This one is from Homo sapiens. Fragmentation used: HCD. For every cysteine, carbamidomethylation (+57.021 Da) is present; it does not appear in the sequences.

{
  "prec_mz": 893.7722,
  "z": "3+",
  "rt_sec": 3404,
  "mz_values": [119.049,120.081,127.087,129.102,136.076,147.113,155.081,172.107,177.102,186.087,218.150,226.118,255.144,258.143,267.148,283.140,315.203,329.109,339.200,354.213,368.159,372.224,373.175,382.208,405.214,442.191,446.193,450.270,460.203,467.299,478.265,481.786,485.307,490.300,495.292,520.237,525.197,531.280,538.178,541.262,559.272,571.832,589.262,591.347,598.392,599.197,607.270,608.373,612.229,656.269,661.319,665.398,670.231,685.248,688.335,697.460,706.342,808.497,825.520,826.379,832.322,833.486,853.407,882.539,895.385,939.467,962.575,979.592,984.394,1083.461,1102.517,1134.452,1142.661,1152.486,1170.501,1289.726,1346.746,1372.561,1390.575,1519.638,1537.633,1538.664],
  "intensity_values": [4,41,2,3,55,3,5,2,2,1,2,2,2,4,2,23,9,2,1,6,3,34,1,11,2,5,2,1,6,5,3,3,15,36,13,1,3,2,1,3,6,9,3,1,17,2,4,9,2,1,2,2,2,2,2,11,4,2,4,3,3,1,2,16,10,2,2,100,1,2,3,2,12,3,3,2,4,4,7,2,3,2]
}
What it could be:
1) VSDSGLFFDDSYGFYPGQVLIGPAK [99%]
Mods: none | Calculated monoisotopic mass: 2678.2904 Da | Error: +1.6 ppm | Explained intensity: 85% | Bonds covered: 19 of 24 | Neutral mass: 2678.295 Da
Matched peaks: 147.113 (y1) | 218.150 (y2) | 315.203 (y3) | 372.224 (y4) | 485.307 (y5) | 598.392 (y6) | 697.460 (y7) | 825.520 (y8) | 882.539 (y9) | 979.592 (y10) | 490.300 (y10 2+) | 1142.661 (y11) | 571.832 (y11 2+) | 1289.726 (y12) | 1346.746 (y13) | 446.193 (b5) | 559.272 (b6) | 706.342 (b7) | 853.407 (b8) | 1083.461 (b10) | 1170.501 (b11) | 1390.575 (b13) | 129.102 (y1-H2O) | 354.213 (y4-H2O) | 808.497 (y8-NH3) | 962.575 (y10-NH3) | 481.786 (y10-NH3 2+) | 541.262 (b6-H2O) | 688.335 (b7-H2O) | 1152.486 (b11-H2O) | 1372.561 (b13-H2O) | 1519.638 (b14-H2O) | 531.280 (a6) | 127.087 (internal-PG-CO) | 155.081 (internal-PG) | 186.087 (internal-GQ) | 226.118 (internal-GPA) | 258.143 (internal-SGL) | 283.140 (internal-PGQ) | 339.200 (internal-IGPA) | 368.159 (internal-YGF) | 373.175 (internal-DSGL) | 382.208 (internal-PGQV) | 405.214 (internal-SGLF) | 495.292 (internal-PGQVL) | 525.197 (internal-FFDD) | 608.373 (internal-PGQVLI) | 120.081 (imm. F) | 136.076 (imm. Y)